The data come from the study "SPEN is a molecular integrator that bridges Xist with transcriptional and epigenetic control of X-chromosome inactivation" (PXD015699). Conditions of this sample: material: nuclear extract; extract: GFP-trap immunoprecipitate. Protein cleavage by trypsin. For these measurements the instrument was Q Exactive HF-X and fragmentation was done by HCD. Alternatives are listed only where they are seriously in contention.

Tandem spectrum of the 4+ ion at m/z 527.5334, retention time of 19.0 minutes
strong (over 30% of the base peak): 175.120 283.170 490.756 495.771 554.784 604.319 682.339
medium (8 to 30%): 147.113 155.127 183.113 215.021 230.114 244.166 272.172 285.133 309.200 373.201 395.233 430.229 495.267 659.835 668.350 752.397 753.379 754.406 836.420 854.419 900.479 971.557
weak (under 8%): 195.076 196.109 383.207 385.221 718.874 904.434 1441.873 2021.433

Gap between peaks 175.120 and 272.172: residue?
A residue mass of 97.053, that of proline (P), matches the observed gap of 97.052.

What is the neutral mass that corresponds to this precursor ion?
By the relation M = (m/z − 1.00728) × 4, M is 2106.104 Da.

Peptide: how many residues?
19 residues in total.

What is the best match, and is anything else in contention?
IRDKGTTQVQGGTAEHRPR
Reliability: almost certain, 99%

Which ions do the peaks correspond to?
175.120: y1 | 230.114: internal TQ | 272.172: y2 | 283.170: y4^2 | 383.207: y6^2 | 385.221: b3 | 430.229: internal TTQV | 490.756: y9^2 | 554.784: y10^2 | 604.319: y11^2 | 659.835: y12-NH3^2 | 668.350: y12^2 | 718.874: y13^2

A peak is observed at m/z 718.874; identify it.
The ion observed at m/z 718.874 is y13^2. It represents the last 13 residues (TQVQGGTAEHRPR), charge 2+.

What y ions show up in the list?
y1, y2, y4, y6, y9, y10, y11, y12 and y13.

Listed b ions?
b3.